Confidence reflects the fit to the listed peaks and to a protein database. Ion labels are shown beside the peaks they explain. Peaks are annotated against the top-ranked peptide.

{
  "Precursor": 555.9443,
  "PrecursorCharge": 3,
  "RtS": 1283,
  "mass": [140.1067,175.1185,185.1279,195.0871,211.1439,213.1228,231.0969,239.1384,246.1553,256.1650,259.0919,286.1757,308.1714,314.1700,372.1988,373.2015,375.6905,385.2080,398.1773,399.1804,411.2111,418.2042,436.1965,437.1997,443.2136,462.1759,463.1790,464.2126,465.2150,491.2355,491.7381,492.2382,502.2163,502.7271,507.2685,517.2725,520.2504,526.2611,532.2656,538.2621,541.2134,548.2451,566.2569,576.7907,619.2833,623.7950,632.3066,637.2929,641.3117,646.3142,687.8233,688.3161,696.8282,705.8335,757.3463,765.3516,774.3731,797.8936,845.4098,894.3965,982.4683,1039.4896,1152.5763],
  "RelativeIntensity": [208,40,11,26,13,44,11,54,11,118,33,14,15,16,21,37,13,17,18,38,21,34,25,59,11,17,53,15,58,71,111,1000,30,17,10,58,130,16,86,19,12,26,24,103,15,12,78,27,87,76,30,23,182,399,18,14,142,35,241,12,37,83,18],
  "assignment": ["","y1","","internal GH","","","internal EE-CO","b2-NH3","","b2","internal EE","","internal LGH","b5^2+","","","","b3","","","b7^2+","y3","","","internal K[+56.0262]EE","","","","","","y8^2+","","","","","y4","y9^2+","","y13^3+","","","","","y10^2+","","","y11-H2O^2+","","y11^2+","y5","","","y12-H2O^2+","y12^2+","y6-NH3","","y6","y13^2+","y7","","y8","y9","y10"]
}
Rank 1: AK[+56.0262]EELGHAQEVNER
ID confidence: 90%
Competing matches: none in contention
Modifications: propionylation on K2 | Formula: C69H112N22O26 | Share of listed intensity explained: 53% | Backbone bonds with an ion: 12 of 13 | From protein: Putative ferritin, Dps family protein (dps5, A0A060HW00) | Neutral mass: 1664.811 Da

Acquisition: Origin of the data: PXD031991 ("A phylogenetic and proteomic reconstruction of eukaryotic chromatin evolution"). Comparative proteomics of histones and chromatin proteins across eukaryotes and archaea, to map histone post-translational modifications and reconstruct chromatin evolution. Histones were acid-extracted from diverse species and analysed by LC-MS/MS; this deposit holds a single run from Acanthamoeba castellanii. Experimental condition: organism: Acanthamoeba castellanii; extract: acid-extracted histones. Proteolysis: trypsin. Fragmentation: HCD; instrument: Orbitrap Fusion Lumos.